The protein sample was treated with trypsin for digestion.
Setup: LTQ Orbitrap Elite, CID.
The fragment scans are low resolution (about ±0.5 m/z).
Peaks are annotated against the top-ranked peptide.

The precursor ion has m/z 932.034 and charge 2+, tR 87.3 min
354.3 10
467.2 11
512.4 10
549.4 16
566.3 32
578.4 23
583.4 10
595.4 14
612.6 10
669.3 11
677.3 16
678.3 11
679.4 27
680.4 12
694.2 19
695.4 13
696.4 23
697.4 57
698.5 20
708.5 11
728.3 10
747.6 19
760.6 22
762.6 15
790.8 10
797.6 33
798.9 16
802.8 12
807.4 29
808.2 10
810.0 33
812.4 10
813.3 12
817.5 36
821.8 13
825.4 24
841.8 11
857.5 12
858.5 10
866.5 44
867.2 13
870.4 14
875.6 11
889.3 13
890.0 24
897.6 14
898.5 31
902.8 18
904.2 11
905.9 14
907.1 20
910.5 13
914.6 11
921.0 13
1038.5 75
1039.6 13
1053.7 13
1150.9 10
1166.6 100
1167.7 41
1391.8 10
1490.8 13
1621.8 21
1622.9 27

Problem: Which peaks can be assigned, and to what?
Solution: 697.4 (y(6)), 825.4 (y(7) +Q), 1167.7 (y(10) +TQI), 1621.8 (y(14)), 875.6 (y(15)²⁺ +K), 583.4 (b(5)), 696.4 (b(6) +I), 797.6 (b(7) +T), 1038.5 (b(9) +QI), 1166.6 (b(10) +Q), 1391.8 (b(12) +PQ), 760.6 (b(13)²⁺ +Q), 807.4 (y(7)-H2O), 566.3 (b(5)-NH3), 679.4 (b(6)-NH3 or y(6)-H2O), 866.5 (b(15)²⁺ or y(15)-H2O²⁺), 698.5 (y(6) iso1), 1039.6 (b(9) iso1)

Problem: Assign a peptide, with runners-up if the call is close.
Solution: LKPEDITQIQPQQLVL
Assignment confidence: confident, 99%

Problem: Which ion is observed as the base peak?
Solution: The ion b(10) gives the peak at m/z 1166.6; it corresponds to the first 10 residues (LKPEDITQIQ), charge 1+.

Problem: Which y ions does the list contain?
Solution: y6, y7, y10, y14 and y15.